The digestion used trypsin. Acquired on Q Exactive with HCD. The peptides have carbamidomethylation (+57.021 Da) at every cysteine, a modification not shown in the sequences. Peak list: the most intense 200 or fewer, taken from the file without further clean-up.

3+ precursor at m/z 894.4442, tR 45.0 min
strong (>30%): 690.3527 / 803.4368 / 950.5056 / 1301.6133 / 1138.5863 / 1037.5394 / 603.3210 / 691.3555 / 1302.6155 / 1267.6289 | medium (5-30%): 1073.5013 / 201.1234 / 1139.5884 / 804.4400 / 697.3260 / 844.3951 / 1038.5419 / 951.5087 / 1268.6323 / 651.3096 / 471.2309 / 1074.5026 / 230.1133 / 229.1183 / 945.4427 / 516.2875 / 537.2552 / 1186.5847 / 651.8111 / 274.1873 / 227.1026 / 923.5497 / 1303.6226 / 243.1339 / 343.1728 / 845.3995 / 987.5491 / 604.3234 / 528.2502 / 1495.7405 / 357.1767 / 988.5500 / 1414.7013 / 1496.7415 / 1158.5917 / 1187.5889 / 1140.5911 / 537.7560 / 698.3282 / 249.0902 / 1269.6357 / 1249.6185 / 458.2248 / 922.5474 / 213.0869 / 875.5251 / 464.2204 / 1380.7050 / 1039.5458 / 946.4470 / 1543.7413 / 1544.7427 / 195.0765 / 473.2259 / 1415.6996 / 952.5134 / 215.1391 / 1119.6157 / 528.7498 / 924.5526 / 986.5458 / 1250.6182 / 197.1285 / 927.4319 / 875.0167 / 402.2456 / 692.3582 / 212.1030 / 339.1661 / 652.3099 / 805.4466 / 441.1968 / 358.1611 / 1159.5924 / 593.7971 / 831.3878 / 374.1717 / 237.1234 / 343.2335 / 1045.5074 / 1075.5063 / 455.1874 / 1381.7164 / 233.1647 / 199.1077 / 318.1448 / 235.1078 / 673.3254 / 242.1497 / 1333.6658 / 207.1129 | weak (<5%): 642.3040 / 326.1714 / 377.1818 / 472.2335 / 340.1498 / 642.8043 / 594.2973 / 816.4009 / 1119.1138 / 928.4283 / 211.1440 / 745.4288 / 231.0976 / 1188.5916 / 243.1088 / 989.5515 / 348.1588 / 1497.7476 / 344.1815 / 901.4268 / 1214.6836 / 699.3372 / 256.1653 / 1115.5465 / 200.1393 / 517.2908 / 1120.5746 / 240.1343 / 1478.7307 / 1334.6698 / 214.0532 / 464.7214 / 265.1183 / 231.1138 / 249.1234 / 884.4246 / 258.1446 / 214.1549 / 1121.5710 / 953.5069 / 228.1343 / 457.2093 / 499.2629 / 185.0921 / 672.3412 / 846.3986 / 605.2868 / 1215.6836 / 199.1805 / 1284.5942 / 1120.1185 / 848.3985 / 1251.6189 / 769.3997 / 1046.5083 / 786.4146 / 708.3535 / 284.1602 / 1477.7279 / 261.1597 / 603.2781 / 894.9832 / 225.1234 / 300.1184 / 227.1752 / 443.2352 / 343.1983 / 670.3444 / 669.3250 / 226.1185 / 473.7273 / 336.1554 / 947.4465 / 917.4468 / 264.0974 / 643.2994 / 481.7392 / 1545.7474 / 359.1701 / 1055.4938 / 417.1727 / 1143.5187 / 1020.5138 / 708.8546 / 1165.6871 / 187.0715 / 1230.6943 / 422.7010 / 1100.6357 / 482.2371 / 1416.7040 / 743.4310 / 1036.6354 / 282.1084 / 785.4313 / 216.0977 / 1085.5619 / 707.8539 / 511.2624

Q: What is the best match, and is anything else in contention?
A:
1. ADRQPEFTQIDIETSFLSSNQVR (0.99)

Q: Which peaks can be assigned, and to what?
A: b2 (187.0715), internal PE-28 (199.1077), internal QV-28 (200.1393), internal LS (201.1234), internal SF-28 (207.1129), internal TQ-18 (212.1030), internal ET-18 (213.0869), internal QI-28 (214.1549), internal IE-28 (215.1391), internal IE-18 (225.1234), internal QP (226.1185), internal PE (227.1026), internal QV (228.1343), internal ID (229.1183), internal TQ (230.1133), internal ET (231.0976), internal FT-18 (231.1138), internal FL-28 (233.1647), internal SF (235.1078), internal QI (242.1497), internal NQ (243.1088), internal IE (243.1339), internal FT (249.1234), internal FL (261.1597), y2 (274.1873), internal TSF-18 (318.1448), internal IET-18 (326.1714), internal TSF (336.1554), internal DIE-18 (340.1498), b3 (343.1728), internal TQI (343.1983), internal IET (344.1815), internal QID (357.1767), internal DIE (358.1611), internal FTQ-18 (359.1701), internal PEF (374.1717), internal FTQ (377.1818), y3 (402.2456), internal SSNQ (417.1727), b7^2 (422.7010), a4 (443.2352), internal TQID (458.2248), b8-18^2 (464.2204), b8-18^2+i (464.7214), b4 (471.2309), b4+i (472.2335), b8^2 (473.2259), b8^2+i (473.7273), y4-17 (499.2629), internal RQPE (511.2624), y4 (516.2875), y4+i (517.2908), b9-18^2 (528.2502), b9-18^2+i (528.7498), b9^2 (537.2552), b9^2+i (537.7560), b10^2 (593.7971), b10^2+i (594.2973), internal PEFTQ (603.2781), y5 (603.3210), y5+i (604.3234), b11-18^2 (642.3040), b11-18^2+i (642.8043), b11^2 (651.3096), b11^2+i (651.8111), b11^2+2i (652.3099), y6-18 (672.3412), y6-17 (673.3254), y6 (690.3527), y6+i (691.3555), y6+2i (692.3582), b6 (697.3260), b6+i (698.3282), b6+2i (699.3372), b12^2 (707.8539), b12^2+i (708.3535), b12^2+2i (708.8546), y7-18 (785.4313), y7-17 (786.4146), y7 (803.4368), y7+i (804.4400), y7+2i (805.4466), a7 (816.4009), b7 (844.3951), b7+i (845.3995), b7+2i (846.3986), a8 (917.4468), b8-18 (927.4319), b8-18+i (928.4283), b8 (945.4427), b8+i (946.4470), b8+2i (947.4465), y8 (950.5056), y8+i (951.5087), y8+2i (952.5134), y9-17 (1020.5138), y9 (1037.5394), y9+i (1038.5419), y9+2i (1039.5458), a9 (1045.5074), a9+i (1046.5083), b9-18 (1055.4938), b9 (1073.5013), b9+i (1074.5026), b9+2i (1075.5063), y10-18 (1120.5746), y10-18+i (1121.5710), y10 (1138.5863), y10+i (1139.5884), y10+2i (1140.5911), a10 (1158.5917), a10+i (1159.5924), b10 (1186.5847), b10+i (1187.5889), b10+2i (1188.5916), y11-18 (1249.6185), y11-18+i (1250.6182), y11-18+2i (1251.6189), y11 (1267.6289), y11+i (1268.6323), y11+2i (1269.6357), b11-17 (1284.5942), b11 (1301.6133), b11+i (1302.6155), b11+2i (1303.6226), y12 (1380.7050), y12+i (1381.7164), b12 (1414.7013), b12+i (1415.6996), b12+2i (1416.7040), y13-18 (1477.7279), y13-18+i (1478.7307), y13 (1495.7405), y13+i (1496.7415), y13+2i (1497.7476), b13 (1543.7413), b13+i (1544.7427), b13+2i (1545.7474)

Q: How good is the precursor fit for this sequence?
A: The calculated value is m/z 894.4437, and the resulting error is +0.6 ppm.

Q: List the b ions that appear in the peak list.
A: b2, b3, b4, b6, b7, b8, b9, b10, b11, b12 and b13.

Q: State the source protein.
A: Aspartate--tRNA ligase (aspS, B6EGJ1), residues 223 to 245.

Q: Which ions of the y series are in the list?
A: y2, y3, y4, y5, y6, y7, y8, y9, y10, y11, y12 and y13.